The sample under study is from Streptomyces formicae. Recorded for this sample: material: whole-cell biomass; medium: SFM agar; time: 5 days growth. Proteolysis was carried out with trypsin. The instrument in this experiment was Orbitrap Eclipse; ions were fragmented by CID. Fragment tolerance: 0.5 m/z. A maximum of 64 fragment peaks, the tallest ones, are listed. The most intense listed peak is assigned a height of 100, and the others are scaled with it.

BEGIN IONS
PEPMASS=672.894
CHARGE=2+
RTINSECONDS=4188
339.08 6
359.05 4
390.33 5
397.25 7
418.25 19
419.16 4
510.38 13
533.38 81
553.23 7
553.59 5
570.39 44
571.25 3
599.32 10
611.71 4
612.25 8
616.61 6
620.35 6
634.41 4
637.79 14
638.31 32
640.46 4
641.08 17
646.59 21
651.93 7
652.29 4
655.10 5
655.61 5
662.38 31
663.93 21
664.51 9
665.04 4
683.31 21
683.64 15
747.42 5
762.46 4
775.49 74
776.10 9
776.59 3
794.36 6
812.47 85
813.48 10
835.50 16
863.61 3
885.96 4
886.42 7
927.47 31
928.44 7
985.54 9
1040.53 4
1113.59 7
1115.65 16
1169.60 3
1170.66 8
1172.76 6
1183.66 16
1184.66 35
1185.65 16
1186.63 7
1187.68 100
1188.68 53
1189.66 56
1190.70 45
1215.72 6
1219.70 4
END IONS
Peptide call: [TMTpro]-LDEIPLQGR
How sure: 99%
Intensity explained: 43%
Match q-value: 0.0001
Protein match: DNA ligase (ligA, A0A291QFV7)
Measured neutral mass: 1343.773 Da
Residues whose order the peaks leave open: P5-L6
Matched peaks: {"812.47": "y7", "533.38": "b2", "775.49": "b4", "570.39": "y5", "662.38": "b3", "927.47": "y8", "683.31": "y6", "663.93": "parent-H2O^2", "418.25": "b1", "813.48": "y7 isotope", "985.54": "b6", "1170.66": "b8", "553.23": "y5-NH3", "928.44": "y8 isotope", "1113.59": "b7", "390.33": "a1", "634.41": "a3", "419.16": "b1 isotope", "571.25": "y5 isotope"}